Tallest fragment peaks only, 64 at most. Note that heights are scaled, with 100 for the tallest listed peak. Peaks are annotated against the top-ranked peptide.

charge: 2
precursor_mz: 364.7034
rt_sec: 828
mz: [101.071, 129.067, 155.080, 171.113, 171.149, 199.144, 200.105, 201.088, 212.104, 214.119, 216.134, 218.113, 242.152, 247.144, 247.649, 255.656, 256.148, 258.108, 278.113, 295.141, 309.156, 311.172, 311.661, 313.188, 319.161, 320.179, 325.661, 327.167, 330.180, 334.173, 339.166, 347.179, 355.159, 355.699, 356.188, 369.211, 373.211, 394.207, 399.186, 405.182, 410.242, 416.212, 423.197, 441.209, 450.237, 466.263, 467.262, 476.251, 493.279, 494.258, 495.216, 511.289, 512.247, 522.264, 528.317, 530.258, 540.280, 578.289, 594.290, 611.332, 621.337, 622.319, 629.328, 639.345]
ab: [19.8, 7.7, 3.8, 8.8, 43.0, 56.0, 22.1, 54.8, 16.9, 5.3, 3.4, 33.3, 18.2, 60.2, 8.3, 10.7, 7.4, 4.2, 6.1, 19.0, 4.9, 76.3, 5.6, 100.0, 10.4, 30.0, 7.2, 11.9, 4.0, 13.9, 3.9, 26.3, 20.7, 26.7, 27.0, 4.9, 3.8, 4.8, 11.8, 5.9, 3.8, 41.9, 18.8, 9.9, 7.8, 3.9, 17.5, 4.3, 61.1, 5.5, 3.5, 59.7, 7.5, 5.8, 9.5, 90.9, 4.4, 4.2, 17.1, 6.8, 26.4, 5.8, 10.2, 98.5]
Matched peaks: 218.11 [y2]; 319.16 [y3]; 416.21 [y4]; 530.26 [y5]; 629.33 [y6]; 199.14 [b2]; 313.19 [b3]; 410.24 [b4]; 511.29 [b5]; 639.35 [b6]; 200.11 [y2-H2O]; 201.09 [y2-NH3]; 399.19 [y4-NH3]; 512.25 [y5-H2O]; 493.28 [b5-H2O]; 494.26 [b5-NH3]; 621.34 [b6-H2O]; 622.32 [b6-NH3]; 171.15 [a2]; 355.70 [p-H2O^2]; 356.19 [p-NH3^2]; 212.10 [int(NP)]; 214.12 [int(VN)]; 309.16 [int(PTQ-H2O)]; 311.17 [int(VNP)]; 327.17 [int(PTQ)]; 441.21 [int(NPTQ)]; 101.07 [Q immonium]
Top hit: VVNPTQA, very strong, 99%
Elemental formula: C31H53N9O11
Theoretical neutral mass: 727.3865 Da
Matched intensity: 71%
Backbone bonds with an ion: 6 of 6
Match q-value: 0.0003
Protein match: Alpha-1-antiproteinase (SERPINA1, P34955)
Observed mass: 727.392 Da
Order not shown by the fragments: none

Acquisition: The sample was prepared from Homo sapiens. The sample: strain: SiHa (cervical carcinoma); material: cells; treatment: untreated; time: 24 h; medium: DMEM with 10% fetal bovine serum; method: nanoLC-Q-TOF shotgun proteomics. Protease for the digest: trypsin.